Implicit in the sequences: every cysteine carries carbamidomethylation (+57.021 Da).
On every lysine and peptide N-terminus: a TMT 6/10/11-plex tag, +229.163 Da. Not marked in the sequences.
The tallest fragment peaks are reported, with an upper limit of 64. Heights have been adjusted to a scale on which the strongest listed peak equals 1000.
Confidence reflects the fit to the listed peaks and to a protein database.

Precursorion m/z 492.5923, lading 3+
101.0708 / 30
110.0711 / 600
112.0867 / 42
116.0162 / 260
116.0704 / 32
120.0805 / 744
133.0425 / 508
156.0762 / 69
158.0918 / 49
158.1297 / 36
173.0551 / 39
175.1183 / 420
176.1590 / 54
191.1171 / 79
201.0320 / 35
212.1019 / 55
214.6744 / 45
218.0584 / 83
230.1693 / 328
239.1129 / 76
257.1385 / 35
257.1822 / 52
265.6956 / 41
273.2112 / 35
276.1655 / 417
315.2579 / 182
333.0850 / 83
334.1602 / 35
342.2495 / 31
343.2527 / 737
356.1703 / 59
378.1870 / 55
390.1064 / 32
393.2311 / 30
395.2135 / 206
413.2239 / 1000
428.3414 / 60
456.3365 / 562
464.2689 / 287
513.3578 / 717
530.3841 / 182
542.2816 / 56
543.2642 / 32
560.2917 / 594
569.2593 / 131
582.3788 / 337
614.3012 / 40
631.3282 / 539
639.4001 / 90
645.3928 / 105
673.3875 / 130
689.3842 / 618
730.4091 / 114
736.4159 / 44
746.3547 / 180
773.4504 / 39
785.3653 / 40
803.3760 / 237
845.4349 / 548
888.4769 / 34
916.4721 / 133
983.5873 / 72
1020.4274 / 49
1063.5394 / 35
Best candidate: LLGCGDAFHTR (prob. 99%)
PTMs: only the fixed ones; Elemental formula: C61[13C]4H103N18[15N]O18S; Share of listed intensity explained: 78%; Source protein: Tripeptidyl-peptidase 2 (NEMVEDRAFT_v1g176183, A7T1C0); Residues: 871-881; Protein's organism: Nematostella vectensis; Observed mass: 1474.755 Da; Order taken from the database: none
Marked peaks:
- 110.0711: imm H
- 112.0867: imm R-NH3
- 120.0805: imm F
- 133.0425: imm C(cam)
- 158.0918: y1-NH3
- 173.0551: int GD
- 175.1183: y1
- 218.0584: int GC
- 230.1693: intact tag
- 239.1129: int HT
- 276.1655: y2
- 315.2579: a1
- 333.0850: int CGD
- 343.2527: b1
- 356.1703: int AFH
- 390.1064: int GCGD
- 395.2135: y3-H2O
- 413.2239: y3
- 428.3414: a2
- 456.3365: b2
- 513.3578: b3
- 542.2816: y4-H2O
- 543.2642: y4-NH3
- 560.2917: y4
- 614.3012: y5-NH3
- 631.3282: y5
- 645.3928: a4
- 673.3875: b4
- 730.4091: b5
- 746.3547: y6
- 785.3653: y7-H2O
- 803.3760: y7
- 845.4349: b6
- 888.4769: a7
- 916.4721: b7
- 1020.4274: y9
- 1063.5394: b8

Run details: This one is from Nematostella vectensis. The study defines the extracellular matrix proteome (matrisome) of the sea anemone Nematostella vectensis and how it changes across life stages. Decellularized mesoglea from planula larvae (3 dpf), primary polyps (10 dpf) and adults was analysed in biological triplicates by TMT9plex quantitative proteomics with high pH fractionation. The sample: material: decellularized mesoglea (extracellular matrix). Enzymatic digestion was performed using trypsin. For these measurements the instrument was Q Exactive.